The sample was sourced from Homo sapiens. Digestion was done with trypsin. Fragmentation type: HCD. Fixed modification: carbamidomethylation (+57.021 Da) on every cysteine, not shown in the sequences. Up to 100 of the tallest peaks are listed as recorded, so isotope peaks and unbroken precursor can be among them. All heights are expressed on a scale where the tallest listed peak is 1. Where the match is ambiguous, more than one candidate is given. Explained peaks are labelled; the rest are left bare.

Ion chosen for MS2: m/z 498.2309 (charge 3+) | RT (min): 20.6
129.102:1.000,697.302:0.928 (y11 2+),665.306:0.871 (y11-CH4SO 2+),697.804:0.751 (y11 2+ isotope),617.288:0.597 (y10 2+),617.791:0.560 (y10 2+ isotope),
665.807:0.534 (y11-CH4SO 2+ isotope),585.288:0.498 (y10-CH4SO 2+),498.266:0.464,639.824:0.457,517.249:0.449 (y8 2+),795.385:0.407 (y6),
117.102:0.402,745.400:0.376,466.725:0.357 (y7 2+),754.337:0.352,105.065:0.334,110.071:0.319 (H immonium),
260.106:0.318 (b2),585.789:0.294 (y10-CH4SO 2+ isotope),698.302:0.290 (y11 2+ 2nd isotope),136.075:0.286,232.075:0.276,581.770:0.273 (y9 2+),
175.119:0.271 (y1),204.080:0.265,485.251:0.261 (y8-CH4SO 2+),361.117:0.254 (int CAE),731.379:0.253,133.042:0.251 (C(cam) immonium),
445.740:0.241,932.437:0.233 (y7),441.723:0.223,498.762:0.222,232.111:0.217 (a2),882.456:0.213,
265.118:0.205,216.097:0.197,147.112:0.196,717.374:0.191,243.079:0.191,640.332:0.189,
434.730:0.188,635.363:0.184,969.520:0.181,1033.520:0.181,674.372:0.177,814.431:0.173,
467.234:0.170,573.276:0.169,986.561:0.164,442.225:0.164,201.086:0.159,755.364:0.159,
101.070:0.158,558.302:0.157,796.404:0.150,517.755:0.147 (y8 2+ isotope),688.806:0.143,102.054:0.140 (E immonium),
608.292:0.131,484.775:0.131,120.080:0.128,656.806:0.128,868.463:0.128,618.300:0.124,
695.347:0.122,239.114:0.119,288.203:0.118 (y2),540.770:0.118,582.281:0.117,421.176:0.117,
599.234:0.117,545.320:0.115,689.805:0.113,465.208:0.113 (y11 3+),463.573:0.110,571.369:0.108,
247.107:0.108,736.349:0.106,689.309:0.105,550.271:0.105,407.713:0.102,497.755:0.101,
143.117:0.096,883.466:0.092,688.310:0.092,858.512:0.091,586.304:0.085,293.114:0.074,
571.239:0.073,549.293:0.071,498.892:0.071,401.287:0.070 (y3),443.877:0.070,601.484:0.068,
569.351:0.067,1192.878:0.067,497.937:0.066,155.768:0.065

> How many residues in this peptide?
A total of 12 residues.

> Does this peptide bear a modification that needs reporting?
Yes, it is modified: oxidation on M9.

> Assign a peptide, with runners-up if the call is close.
VCAETHCSM(ox)LLR (firm, 99%)